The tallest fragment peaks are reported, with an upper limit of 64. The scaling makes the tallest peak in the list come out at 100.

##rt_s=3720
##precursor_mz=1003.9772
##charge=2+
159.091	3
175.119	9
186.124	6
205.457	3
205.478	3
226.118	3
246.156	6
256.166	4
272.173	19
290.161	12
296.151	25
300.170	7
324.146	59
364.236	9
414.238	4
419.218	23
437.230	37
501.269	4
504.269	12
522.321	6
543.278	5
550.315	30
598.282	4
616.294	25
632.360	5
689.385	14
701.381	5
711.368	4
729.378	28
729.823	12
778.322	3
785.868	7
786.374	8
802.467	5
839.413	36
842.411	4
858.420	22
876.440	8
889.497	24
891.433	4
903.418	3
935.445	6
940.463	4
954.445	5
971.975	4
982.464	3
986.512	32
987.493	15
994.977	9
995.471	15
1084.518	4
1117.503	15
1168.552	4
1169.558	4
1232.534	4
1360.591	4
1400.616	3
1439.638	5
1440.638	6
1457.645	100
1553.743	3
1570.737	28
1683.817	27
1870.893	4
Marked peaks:
  175.119 y1 +R
  246.156 y2 +A
  839.413 y7
  954.445 y8 +D
  1117.503 y9 +Y
  1232.534 y10 +D
  1360.591 y11 +Q
  1457.645 y12 +P
  1570.737 y13 +L
  785.868 y13²⁺
  1683.817 y14 +I
  842.411 y14²⁺
  935.445 y15²⁺ +W
  324.146 b2 +HW
  437.230 b3 +I
  550.315 b4 +L
  1168.552 b9
  1439.638 y12-H2O
  419.218 b3-H2O
  296.151 a2
  522.321 a4
  994.977 p-H2O²⁺
  995.471 p-NH3²⁺
  226.118 internal PQ
  300.170 internal WI
  159.091 imm W
  786.374 y13²⁺ 13C
  1169.558 b9 13C
  1440.638 y12-H2O 13C
Best candidate: HWILPQDYDH(cam)AQAEAR (prob. 0.50) / HWILPQDYDHAQAE(cam)AR (prob. 0.20)
Measured neutral mass: 2005.940 Da

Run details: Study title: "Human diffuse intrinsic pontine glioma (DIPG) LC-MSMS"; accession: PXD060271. Material from Homo sapiens was analysed. Digest: trypsin. Instrument = Q Exactive HF; fragmentation = HCD.